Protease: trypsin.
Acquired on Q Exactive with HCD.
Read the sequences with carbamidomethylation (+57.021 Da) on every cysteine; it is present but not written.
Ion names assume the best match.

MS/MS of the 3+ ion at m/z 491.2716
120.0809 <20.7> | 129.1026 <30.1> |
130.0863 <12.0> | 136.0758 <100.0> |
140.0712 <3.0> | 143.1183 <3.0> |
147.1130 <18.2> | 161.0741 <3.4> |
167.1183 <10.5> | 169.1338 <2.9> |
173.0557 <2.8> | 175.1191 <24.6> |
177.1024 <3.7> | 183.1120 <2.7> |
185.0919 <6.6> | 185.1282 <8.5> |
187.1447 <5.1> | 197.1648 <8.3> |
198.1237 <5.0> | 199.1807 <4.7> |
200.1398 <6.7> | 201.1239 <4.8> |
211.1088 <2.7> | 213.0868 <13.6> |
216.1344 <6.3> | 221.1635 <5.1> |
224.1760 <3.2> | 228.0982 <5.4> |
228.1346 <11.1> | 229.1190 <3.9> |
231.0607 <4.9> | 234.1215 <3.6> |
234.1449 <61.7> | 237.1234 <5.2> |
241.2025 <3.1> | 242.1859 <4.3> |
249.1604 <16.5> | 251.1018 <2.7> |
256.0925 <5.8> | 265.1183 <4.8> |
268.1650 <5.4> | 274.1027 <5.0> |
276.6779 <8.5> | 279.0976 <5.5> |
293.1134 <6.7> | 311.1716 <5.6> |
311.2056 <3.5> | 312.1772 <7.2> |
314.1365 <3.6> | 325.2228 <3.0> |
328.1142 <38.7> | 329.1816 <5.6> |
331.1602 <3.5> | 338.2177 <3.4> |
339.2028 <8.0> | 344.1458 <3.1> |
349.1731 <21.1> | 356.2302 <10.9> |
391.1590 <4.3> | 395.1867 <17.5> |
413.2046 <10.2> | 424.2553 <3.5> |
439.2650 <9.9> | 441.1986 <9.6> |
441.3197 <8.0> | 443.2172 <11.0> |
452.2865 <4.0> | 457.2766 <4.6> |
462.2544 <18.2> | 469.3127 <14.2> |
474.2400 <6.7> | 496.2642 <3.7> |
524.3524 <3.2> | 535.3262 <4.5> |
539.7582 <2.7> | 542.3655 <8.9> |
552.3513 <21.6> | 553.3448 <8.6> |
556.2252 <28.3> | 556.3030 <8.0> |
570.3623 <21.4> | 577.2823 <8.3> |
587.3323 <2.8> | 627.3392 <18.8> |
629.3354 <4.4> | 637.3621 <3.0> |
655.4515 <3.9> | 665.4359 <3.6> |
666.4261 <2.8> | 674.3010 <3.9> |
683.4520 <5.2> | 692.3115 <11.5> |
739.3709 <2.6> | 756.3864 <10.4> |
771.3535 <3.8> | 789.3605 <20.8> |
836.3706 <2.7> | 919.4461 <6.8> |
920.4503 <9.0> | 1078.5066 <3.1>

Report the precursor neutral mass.
Evaluating 3 × (m/z − 1.00728) gives 1470.793 Da.

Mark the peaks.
{"147.1130": "y1", "234.1449": "y2", "349.1731": "y3", "462.2544": "y4", "577.2823": "y5", "692.3115": "y6", "789.3605": "y7", "395.1867": "y7 2+", "242.1859": "b2", "356.2302": "b3", "469.3127": "b4", "570.3623": "b5", "683.4520": "b6", "129.1026": "y1-H2O", "130.0863": "y1-NH3", "216.1344": "y2-H2O", "331.1602": "y3-H2O", "674.3010": "y6-H2O", "771.3535": "y7-H2O", "443.2172": "y8-NH3 2+", "224.1760": "b2-H2O", "338.2177": "b3-H2O", "339.2028": "b3-NH3", "452.2865": "b4-NH3", "552.3513": "b5-H2O", "276.6779": "b5-H2O 2+", "665.4359": "b6-H2O", "666.4261": "b6-NH3", "439.2650": "b8-H2O 2+", "441.3197": "a4", "542.3655": "a5", "655.4515": "a6", "311.1716": "NIT-H2O internal", "328.1142": "PDD internal", "329.1816": "NIT internal", "344.1458": "DDL internal", "441.1986": "IPDD internal", "556.2252": "PDDLN[Deamidated] internal"}

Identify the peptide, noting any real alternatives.
#1 KLNITIPDDLN[Deamidated]SK (0.99)